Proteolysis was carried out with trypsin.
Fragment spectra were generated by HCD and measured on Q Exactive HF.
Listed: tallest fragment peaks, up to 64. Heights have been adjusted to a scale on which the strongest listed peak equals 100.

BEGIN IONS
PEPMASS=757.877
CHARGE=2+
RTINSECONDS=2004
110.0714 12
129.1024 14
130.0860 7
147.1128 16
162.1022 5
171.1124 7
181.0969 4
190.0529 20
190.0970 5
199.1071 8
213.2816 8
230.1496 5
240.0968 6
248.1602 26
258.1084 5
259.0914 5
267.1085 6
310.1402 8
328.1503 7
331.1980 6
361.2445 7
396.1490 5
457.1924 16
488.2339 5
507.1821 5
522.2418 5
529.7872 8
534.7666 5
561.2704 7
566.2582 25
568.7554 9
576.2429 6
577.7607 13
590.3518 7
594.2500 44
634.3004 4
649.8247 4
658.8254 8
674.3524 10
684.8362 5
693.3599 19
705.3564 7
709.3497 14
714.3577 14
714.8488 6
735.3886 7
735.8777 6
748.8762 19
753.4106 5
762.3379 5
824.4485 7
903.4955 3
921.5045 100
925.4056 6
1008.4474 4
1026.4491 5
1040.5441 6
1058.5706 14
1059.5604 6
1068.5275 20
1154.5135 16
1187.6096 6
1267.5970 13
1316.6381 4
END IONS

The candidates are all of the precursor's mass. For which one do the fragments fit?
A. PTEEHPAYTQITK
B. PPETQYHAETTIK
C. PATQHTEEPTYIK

A, sequence PTEEHPAYTQITK. Matched fragment ions of the b and y series: 25 for A, 6 for B and 3 for C.

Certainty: 99%
Fragment ions:
* 147.1128 = y1
* 248.1602 = y2
* 361.2445 = y3
* 590.3518 = y5
* 753.4106 = y6
* 824.4485 = y7
* 921.5045 = y8
* 1058.5706 = y9
* 529.7872 = y9^2
* 1187.6096 = y10
* 1316.6381 = y11
* 658.8254 = y11^2
* 709.3497 = y12^2
* 199.1071 = b2
* 328.1503 = b3
* 457.1924 = b4
* 594.2500 = b5
* 762.3379 = b7
* 925.4056 = b8
* 1026.4491 = b9
* 1154.5135 = b10
* 577.7607 = b10^2
* 1267.5970 = b11
* 634.3004 = b11^2
* 684.8362 = b12^2
* 129.1024 = y1-18
* 130.0860 = y1-17
* 230.1496 = y2-18
* 903.4955 = y8-18
* 1040.5441 = y9-18
* 649.8247 = y11-18^2
* 181.0969 = b2-18
* 310.1402 = b3-18
* 576.2429 = b5-18
* 1008.4474 = b9-18
* 568.7554 = b10-18^2
* 171.1124 = a2
* 566.2582 = a5
* 748.8762 = p-18^2
* 259.0914 = int. EE
* 267.1085 = int. EH
* 396.1490 = int. EEH
* 561.2704 = int. PAYTQ
* 674.3524 = int. PAYTQI
* 110.0714 = imm H